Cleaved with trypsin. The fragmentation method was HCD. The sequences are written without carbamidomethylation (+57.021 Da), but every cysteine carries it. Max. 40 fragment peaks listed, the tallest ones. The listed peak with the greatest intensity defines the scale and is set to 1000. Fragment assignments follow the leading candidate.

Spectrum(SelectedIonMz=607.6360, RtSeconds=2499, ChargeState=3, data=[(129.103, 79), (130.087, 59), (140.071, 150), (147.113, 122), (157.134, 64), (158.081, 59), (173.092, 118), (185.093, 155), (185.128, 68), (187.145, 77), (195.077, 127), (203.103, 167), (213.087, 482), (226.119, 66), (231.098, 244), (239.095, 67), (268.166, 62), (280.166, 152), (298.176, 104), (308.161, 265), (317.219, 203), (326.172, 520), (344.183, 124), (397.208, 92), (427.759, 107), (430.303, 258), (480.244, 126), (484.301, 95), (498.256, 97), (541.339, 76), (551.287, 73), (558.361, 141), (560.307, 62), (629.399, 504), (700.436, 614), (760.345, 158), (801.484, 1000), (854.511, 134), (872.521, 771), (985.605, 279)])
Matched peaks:
- y1, 147.113
- y7, 760.345
- b2, 185.093
- b3, 298.176
- b5, 560.307
- y1-H2O, 129.103
- y1-NH3, 130.087
- b3-H2O, 280.166
Likeliest peptide: SPIYVITDATPNDSAEK - very likely, 90%
Share of listed intensity explained: 11% | Bonds covered: 5 of 16
Another precursor seems to contribute: ETLATAAQLGLK (2+, m/z 608.35): b2 231.098, y3 317.219, b3 344.183, y4 430.303, y5 558.361, y6 629.399, y7 700.436, y8 801.484, y9 872.521, y10 985.605